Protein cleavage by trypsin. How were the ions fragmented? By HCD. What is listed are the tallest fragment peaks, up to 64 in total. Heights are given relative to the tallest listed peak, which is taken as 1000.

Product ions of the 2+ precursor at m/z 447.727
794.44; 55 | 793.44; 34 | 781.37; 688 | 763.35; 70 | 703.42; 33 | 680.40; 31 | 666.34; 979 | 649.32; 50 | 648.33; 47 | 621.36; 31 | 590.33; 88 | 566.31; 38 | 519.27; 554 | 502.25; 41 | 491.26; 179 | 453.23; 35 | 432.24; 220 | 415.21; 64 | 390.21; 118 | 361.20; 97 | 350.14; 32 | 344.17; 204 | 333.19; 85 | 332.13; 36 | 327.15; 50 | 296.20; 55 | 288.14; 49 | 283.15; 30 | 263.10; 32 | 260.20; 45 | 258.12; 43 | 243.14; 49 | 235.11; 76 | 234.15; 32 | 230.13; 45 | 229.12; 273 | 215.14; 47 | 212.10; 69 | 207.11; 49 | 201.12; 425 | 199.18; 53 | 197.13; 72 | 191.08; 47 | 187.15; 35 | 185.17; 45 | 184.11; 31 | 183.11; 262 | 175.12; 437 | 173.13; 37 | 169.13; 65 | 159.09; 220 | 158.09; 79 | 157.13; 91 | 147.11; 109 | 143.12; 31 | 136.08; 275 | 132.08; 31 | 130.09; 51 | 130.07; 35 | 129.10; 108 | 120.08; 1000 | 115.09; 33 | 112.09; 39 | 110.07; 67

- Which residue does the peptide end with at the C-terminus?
  Arginine (R).

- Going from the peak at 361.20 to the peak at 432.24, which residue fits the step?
  The two peaks differ by 71.04; this matches alanine (A), residue mass 71.04.

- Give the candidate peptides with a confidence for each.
  * LDFSAWR - 0.99

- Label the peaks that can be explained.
  120.08	F immonium
666.34	y5
781.37	y6
519.27	y4
175.12	y1
201.12	a2
229.12	b2
159.09	W immonium
432.24	y3
344.17	y2-NH3
361.20	y2
158.09	y1-NH3
235.11	int FS
763.35	y6-H2O
415.21	y3-NH3
649.32	y5-NH3
207.11	int FS-CO
648.33	y5-H2O
230.13	int AW-CO
258.12	int AW
502.25	y4-NH3
112.09	R-NH3 immonium
263.10	int DF

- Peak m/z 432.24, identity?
  m/z 432.24 is due to y3, that is, the last 3 residues (AWR), charge 1+.